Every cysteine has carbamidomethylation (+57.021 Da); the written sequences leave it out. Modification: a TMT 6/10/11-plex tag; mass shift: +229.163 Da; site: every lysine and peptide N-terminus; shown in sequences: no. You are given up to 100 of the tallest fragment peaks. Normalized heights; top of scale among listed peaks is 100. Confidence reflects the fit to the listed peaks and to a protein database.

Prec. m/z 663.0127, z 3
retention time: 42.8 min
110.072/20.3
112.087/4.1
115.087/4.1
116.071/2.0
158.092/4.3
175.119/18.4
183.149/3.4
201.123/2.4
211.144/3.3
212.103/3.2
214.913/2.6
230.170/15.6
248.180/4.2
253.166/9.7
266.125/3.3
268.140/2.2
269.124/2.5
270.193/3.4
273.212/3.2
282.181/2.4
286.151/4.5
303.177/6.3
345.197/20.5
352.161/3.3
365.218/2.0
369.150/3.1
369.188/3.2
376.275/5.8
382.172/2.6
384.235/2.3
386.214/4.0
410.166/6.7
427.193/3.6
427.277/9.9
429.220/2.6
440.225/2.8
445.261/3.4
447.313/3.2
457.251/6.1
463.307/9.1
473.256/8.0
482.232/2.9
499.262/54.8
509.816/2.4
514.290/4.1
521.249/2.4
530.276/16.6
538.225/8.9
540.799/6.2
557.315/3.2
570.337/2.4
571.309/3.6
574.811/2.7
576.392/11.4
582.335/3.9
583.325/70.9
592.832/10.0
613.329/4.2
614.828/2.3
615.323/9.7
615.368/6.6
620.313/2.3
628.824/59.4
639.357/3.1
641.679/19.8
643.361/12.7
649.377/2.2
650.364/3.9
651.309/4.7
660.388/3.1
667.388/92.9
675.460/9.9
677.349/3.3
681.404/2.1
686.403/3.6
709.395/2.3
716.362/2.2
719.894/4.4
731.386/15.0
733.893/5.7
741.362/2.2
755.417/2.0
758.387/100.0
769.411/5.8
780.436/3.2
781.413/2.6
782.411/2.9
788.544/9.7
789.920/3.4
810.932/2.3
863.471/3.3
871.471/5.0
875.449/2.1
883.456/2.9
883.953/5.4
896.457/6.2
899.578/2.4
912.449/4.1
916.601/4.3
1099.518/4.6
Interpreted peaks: 112.087 [imm. R-NH3], 158.092 [y1-NH3], 175.119 [y1], 230.170 [whole tag], 282.181 [int. PLA], 286.151 [y2-NH3], 303.177 [y2], 345.197 [b1], 384.235 [int. LRN], 386.214 [y3-CH4SO], 445.261 [a2], 457.251 [y4-CH4SO], 473.256 [b2], 499.262 [int. DLRN], 514.290 [b7++], 521.249 [y4], 530.276 [b3], 570.337 [y5-CH4SO], 571.309 [b8++], 583.325 [y10-CH4SO++], 615.323 [y10++], 615.368 [a4], 620.313 [b9-NH3++], 628.824 [b9++], 641.679 [precursor-CH4SO+++], 643.361 [b4], 667.388 [y6-CH4SO], 677.349 [b10++], 731.386 [y6], 733.893 [b11++], 741.362 [b5-NH3], 758.387 [b5], 769.411 [b12++], 782.411 [y7-CH4SO], 871.471 [b6], 896.457 [y8-CH4SO]
Candidate peptides:
1. DQGIDLRNDPLAM[+15.9949]QR (0.99)
Mods: oxidation on M13
Elemental formula: C79[13C]4H140N25[15N]O28S
Monoisotopic mass: 1986.0156 Da
Bond coverage: 14 of 14
Stretches of unproven order: none

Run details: The enzyme used for digestion was trypsin.